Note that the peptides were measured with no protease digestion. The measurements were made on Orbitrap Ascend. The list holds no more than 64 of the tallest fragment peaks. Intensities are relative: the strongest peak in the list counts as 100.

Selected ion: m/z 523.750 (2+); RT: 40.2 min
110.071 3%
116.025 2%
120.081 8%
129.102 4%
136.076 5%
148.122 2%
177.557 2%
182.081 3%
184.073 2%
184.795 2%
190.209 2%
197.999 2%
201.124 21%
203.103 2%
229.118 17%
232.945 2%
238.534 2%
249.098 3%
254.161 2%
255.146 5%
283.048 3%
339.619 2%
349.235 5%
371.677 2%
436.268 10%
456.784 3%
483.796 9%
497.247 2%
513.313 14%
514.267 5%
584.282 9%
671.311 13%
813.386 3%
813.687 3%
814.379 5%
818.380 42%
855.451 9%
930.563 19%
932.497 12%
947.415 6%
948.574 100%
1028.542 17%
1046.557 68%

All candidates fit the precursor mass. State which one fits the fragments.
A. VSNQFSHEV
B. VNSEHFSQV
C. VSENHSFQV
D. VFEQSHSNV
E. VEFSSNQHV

Chosen: E (VEFSSNQHV). Counting the matched b and y ions gives 1 for A, 1 for B, 1 for C, 2 for D and 7 for E.

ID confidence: very strong, 99%
Peak annotations:
y2 255.146
y4 497.247
y5 584.282
y6 671.311
y7 818.380
y8 947.415
b2 229.118
a2 201.124
imm H 110.071
imm F 120.081